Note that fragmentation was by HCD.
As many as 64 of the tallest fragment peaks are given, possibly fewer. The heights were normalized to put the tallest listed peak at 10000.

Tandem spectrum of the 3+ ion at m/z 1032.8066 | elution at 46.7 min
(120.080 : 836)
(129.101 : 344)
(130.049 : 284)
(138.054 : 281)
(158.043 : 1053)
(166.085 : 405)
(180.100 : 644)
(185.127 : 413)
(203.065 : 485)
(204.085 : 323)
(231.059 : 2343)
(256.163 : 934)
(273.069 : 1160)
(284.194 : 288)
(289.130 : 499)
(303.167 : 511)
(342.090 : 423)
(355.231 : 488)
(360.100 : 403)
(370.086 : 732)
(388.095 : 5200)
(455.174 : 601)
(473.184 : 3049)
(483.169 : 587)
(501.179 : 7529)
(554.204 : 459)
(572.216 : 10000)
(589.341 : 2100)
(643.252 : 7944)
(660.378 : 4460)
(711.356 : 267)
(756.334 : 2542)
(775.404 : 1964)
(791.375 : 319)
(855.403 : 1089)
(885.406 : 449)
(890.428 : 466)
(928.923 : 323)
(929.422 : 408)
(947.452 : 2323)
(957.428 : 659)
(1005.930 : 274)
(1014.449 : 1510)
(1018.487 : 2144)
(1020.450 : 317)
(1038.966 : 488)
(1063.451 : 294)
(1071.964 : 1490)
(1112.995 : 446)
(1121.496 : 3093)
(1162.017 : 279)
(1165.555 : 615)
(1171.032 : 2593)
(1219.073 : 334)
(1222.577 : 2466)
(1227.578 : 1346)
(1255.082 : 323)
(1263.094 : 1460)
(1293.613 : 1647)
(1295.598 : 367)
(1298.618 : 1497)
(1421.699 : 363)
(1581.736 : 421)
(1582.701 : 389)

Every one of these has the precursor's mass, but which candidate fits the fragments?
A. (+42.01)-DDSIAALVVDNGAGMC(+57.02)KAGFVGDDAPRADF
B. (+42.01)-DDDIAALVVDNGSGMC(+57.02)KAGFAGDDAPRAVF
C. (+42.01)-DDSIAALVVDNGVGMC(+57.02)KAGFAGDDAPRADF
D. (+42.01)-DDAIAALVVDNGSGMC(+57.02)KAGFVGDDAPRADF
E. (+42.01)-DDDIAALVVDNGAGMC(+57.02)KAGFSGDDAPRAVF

B ((+42.01)-DDDIAALVVDNGSGMC(+57.02)KAGFAGDDAPRAVF). Matched b and y ions: 6 for A, 32 for B, 6 for C, 4 for D and 23 for E.

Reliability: 99%
Ion assignments: 166.085: y1 +F; 589.341: y5; 660.378: y6 +A; 775.404: y7 +D; 890.428: y8 +D; 947.452: y9 +G; 1018.487: y10 +A; 1165.555: y11 +F; 1222.577: y12 +G; 1293.613: y13 +A; 1421.699: y14 +K; 711.356: y14²⁺; 1581.736: y15 +C(+57.02); 791.375: y15²⁺; 885.406: y17²⁺ +GM; 928.923: y18²⁺ +S; 957.428: y19²⁺ +G; 1014.449: y20²⁺ +N; 1071.964: y21²⁺ +D; 1121.496: y22²⁺ +V; 1171.032: y23²⁺ +V; 1227.578: y24²⁺ +L; 1263.094: y25²⁺ +A; 1298.618: y26²⁺ +A; 158.043: b1 +(+42.01)-D; 273.069: b2 +D; 388.095: b3 +D; 501.179: b4 +I; 572.216: b5 +A; 643.252: b6 +A; 756.334: b7 +L; 855.403: b8 +V; 1005.930: y20-NH3²⁺; 1063.451: y21-NH3²⁺; 1162.017: y23-H2O²⁺; 370.086: b3-H2O; 483.169: b4-H2O; 554.204: b5-H2O; 130.049: a1; 360.100: a3; 473.184: a4; 185.127: internal IA; 203.065: internal DD-CO; 231.059: internal DD; 256.163: internal IAA; 284.194: internal ALV; 289.130: internal C(+57.02)K; 355.231: internal AALV; 120.080: Imm-F; 929.422: y18²⁺ 13C